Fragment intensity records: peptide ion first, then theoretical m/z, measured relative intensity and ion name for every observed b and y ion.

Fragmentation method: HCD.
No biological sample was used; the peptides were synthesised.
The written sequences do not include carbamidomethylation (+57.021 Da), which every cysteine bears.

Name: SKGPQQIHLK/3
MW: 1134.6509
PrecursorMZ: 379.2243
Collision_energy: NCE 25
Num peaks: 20
147.1128 20 y1
199.1315 3 y3++
216.1343 31 b2
249.6372 7 b5++
255.6736 3 y4++
260.1969 19 y2
273.1557 5 b3
313.6665 5 b6++
370.2085 3 b4
397.2558 35 y3
432.2585 24 y7++
438.7379 7 b8++
460.7693 100 y8++
498.2671 9 b5
510.3398 34 y4
524.8167 14 y9++
626.3256 7 b6
638.3984 30 y5
739.4097 3 b7
766.4570 11 y6

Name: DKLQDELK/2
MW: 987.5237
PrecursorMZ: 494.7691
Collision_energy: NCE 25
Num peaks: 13
147.1128 24 y1
244.1292 34 b2
260.1969 42 y2
357.2133 17 b3
389.2395 20 y3
437.2556 64 y7++
485.2718 6 b4
504.2664 17 y4
600.2988 20 b5
632.3250 41 y5
729.3414 19 b6
745.4091 100 y6
842.4254 11 b7

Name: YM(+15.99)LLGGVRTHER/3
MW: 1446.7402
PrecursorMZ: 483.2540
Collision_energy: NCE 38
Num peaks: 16
175.1190 44 y1
304.1616 4 y2
311.1060 17 b2
349.6883 1 y5++
399.2225 1 y6++
424.1901 5 b3
427.7332 4 y7++
441.2205 6 y3
456.2439 40 y8++
504.2708 11 b9++
512.7859 48 y9++
542.2681 11 y4
569.3280 100 y10++
642.8457 7 y11++
911.4806 1 y8
1007.5342 7 b9

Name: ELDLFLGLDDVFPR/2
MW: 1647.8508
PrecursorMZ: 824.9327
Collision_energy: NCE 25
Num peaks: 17
175.1190 24 y1
243.1339 11 b2
272.1717 30 y2
358.1609 25 b3
419.2401 13 y3
471.2449 17 b4
589.8138 8 y10++
618.3134 32 b5
633.3355 14 y5
731.3974 8 b6
748.3624 42 y6
861.4465 10 y7
918.4680 100 y8
1031.5520 63 y9
1178.6205 41 y10
1377.6936 7 b12
1406.7314 17 y12

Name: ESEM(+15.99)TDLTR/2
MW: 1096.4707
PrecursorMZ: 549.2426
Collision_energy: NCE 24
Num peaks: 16
175.1190 21 y1
217.0819 8 b2
276.1666 49 y2
346.1245 4 b3
376.6840 20 y6++
389.2507 33 y3
441.2053 25 y7++
484.7213 15 y8++
493.1599 4 b4
504.2776 60 y4
594.2076 1 b5
605.3253 100 y5
709.2345 1 b6
752.3607 35 y6
881.4033 15 y7
968.4354 3 y8

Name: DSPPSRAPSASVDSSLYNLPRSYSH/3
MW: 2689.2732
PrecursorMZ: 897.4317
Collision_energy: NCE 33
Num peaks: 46
156.0768 100 y1
203.0663 13 b2
243.1088 32 y2
300.1190 2 b3
325.1562 2 y5++
373.6826 19 y6++
397.1718 2 b4
406.1721 3 y3
430.2247 8 y7++
483.7356 5 b10++
487.2462 9 y8++
493.2041 5 y4
527.2516 11 b11++
568.7778 25 y9++
576.7858 22 b12++
625.3198 10 y10++
634.2993 10 b13++
640.3049 6 b6
649.3052 6 y5
668.8359 11 y11++
677.8153 7 b14++
711.3420 14 b7
712.3519 19 y12++
721.3313 4 b15++
746.3580 96 y6
769.8654 3 y13++
777.8734 2 b16++
819.3995 3 y14++
859.4421 33 y7
895.4268 4 b9
898.4341 6 y16++
966.4639 11 b10
973.4850 48 y8
1053.4960 14 b11
1136.5483 45 y9
1143.0615 2 b22++
1152.5643 11 b12
1196.0880 6 y22++
1224.5931 4 b23++
1244.6144 5 y23++
1249.6324 8 y10
1267.5913 10 b13
1268.1091 8 b24++
1336.6644 5 y11
1354.6233 2 b14
1423.6964 2 y12

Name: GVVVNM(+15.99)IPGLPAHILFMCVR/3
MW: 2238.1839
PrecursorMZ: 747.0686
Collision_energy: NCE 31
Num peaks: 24
157.0972 12 b2
175.1190 5 y1
256.1656 36 b3
355.2340 4 b4
434.2180 2 y3
538.2806 7 y8++
565.2585 5 y4
616.3123 3 b6
622.3256 29 y10++
678.8676 3 y11++
707.3783 4 y12++
712.3269 11 y5
729.3964 3 b7
755.9047 100 y13++
812.4467 13 y14++
825.4109 21 y6
885.9644 5 y15++
938.4951 11 y7
942.9859 8 y16++
992.5201 3 y17++
1075.5540 5 y8
1146.5911 3 y9
1243.6438 24 y10
1510.8021 15 y13

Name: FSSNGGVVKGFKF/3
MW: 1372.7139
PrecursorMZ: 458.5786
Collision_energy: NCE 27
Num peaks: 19
166.0863 45 y1
235.1077 28 b2
294.1812 13 y2
313.6867 4 y5++
363.2209 2 y6++
441.2658 2 y8++
469.7766 14 y9++
498.2711 14 y4
526.7980 24 y10++
570.3140 71 y11++
604.8248 16 b12++
613.8300 100 y12++
626.3661 14 y5
725.4344 15 y6
824.5029 4 y7
881.5244 8 y8
933.4789 7 b10
938.5458 18 y9
1052.5887 3 y10

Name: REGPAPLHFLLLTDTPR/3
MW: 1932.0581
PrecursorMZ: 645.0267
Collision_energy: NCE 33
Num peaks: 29
175.1190 6 y1
272.1717 6 y2
286.1510 1 b2
304.6612 6 b6++
343.1725 1 b3
373.2194 28 y3
408.2347 1 y7++
429.7327 100 b8++
488.2463 5 y4
503.2669 63 b9++
511.2623 27 b5
559.8089 37 b10++
589.2940 25 y5
606.8404 7 y10++
608.3151 2 b6
616.3510 14 b11++
672.8929 2 b12++
702.3781 36 y6
721.3992 85 b7
723.4168 4 b13++
780.9303 3 b14++
815.4622 42 y7
831.4541 1 b15++
858.4581 12 b8
928.5462 42 y8
1005.5265 1 b9
1075.6146 33 y9
1212.6736 4 y10
1325.7576 1 y11

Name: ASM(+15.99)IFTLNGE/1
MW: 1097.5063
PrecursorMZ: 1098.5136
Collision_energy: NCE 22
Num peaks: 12
306.1118 10 b3
319.1248 6 y3
419.1959 33 b4
533.2566 40 y5
566.2643 56 b5
667.3120 62 b6
680.3250 43 y6
780.3961 100 b7
793.4091 17 y7
894.4390 71 b8
940.4445 10 y8
951.4604 37 b9